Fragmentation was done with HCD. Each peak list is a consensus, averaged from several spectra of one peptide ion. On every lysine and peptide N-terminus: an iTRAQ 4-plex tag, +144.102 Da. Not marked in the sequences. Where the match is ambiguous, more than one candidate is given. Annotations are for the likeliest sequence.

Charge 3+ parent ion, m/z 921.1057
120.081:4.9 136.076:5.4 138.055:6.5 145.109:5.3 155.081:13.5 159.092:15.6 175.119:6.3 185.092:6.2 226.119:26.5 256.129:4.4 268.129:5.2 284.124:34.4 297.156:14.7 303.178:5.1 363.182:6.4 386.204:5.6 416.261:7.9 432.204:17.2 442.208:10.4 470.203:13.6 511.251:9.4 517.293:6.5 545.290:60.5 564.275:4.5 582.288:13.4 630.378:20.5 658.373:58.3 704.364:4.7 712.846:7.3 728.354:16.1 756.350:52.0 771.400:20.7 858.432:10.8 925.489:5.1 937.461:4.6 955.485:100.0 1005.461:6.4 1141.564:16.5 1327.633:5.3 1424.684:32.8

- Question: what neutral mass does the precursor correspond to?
  Take the m/z, subtract 1.00728, multiply what remains by 3, and you get 2760.295 Da.

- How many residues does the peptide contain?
  Its length is 24 residues.

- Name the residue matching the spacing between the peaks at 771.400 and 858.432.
  Taking the difference yields 87.032, in agreement with serine (S), residue mass 87.032.

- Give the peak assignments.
  175.119 is y1, 303.178 is y3, 416.261 is y4, 771.400 is y7, 386.204 is y7^2+, 858.432 is y8, 955.485 is y9, 1141.564 is y10, 1327.633 is y12, 1424.684 is y13, 712.846 is y13^2+, 363.182 is b2, 756.350 is b5, 432.204 is b3-H3PO4, 658.373 is b5-H3PO4, 728.354 is a5, 155.081 is internal PG, 185.092 is internal SP, 226.119 is internal PQ, 284.124 is internal PGE, 297.156 is internal PQA, 470.203 is internal PGEW, 511.251 is internal PTSPQ, 582.288 is internal PTSPQA, 159.092 is imm. W, 145.109 is cleaved tag

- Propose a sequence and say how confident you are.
  SMS(ph)LIPTSPQAPGEWPSPEELGAR
Estimated confidence: strong
Alternatives: none found

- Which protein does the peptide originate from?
  Protein Smaug homolog 2 (Samd4b, Q80XS6), residues 236 to 259.

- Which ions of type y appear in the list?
  y1, y3, y4, y7, y8, y9, y10, y12 and y13.

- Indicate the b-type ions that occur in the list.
  b2 and b5.

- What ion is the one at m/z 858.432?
  At m/z 858.432 the ion is y8, which denotes the last 8 residues (SPEELGAR), charge 1+.